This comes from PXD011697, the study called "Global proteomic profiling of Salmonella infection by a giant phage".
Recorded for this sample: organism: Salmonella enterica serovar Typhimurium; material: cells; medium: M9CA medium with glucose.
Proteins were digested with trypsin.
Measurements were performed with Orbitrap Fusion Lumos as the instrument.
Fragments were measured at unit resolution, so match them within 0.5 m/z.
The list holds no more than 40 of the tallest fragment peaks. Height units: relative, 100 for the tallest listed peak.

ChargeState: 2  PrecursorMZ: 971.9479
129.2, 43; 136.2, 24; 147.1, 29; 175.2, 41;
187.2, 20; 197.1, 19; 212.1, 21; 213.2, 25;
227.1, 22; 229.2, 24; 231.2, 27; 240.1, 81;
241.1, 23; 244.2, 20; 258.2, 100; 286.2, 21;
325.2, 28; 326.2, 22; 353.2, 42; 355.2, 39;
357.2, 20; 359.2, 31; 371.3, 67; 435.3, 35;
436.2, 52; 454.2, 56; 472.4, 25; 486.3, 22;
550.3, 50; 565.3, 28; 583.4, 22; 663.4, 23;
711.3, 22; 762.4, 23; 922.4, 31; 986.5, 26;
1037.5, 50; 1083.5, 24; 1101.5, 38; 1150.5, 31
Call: EQLTEQLDC[+57.0215]YLDLM[+15.9949]R
Probability: 0.99
Chemical formula: C81H131N21O30S2
Error: +0.0 ppm
Cleavages seen: 9 of 14
Order not fixed by the main ion series: E1-Q2, E5-L7, C9-Y10, L13-M14
Peak labels:
mz,ion
136.2,imm(Y)
175.2,y1
240.1,b2-H2O
258.2,b2
353.2,b3-H2O
371.3,b3
435.3,y3
454.2,b4-H2O
472.4,b4
550.3,y4
583.4,b5-H2O
663.4,y5
711.3,b6-H2O
986.5,y7
1083.5,y8-H2O
1101.5,y8